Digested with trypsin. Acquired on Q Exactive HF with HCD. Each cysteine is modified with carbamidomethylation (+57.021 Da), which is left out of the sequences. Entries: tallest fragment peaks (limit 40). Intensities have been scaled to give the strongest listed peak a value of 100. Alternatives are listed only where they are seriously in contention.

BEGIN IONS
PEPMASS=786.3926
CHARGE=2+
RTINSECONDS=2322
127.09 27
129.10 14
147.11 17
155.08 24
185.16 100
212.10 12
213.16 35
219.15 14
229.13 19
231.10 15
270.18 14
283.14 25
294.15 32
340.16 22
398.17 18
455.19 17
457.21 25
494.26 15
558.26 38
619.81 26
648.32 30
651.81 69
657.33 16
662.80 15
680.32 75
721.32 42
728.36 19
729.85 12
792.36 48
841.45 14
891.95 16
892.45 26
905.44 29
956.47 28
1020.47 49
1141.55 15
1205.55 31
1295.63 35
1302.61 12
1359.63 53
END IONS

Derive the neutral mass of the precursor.
1570.771 Da. Working: subtract the proton mass 1.00728 from the m/z, then multiply by 2.

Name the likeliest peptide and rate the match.
IVGPGQDLAYTYM[Oxidation]K (confident)

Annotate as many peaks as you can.
internal GP-CO (127.09) | y1-H2O (129.10) | y1 (147.11) | internal GP (155.08) | a2 (185.16) | internal GPG (212.10) | b2 (213.16) | b3 (270.18) | internal PGQ (283.14) | y2 (294.15) | internal GPGQ (340.16) | internal PGQD (398.17) | y3 (457.21) | y4-CH4SO (494.26) | y4 (558.26) | y11-CH4SO^2 (619.81) | y12-CH4SO^2 (648.32) | y11^2 (651.81) | y5-CH4SO (657.33) | y12^2 (680.32) | y5 (721.32) | y6-CH4SO (728.36) | y13^2 (729.85) | y6 (792.36) | y7-CH4SO (841.45) | y7 (905.44) | y8-CH4SO (956.47) | y8 (1020.47) | y10-CH4SO (1141.55) | y10 (1205.55) | y12-CH4SO (1295.63) | y11 (1302.61) | y12 (1359.63)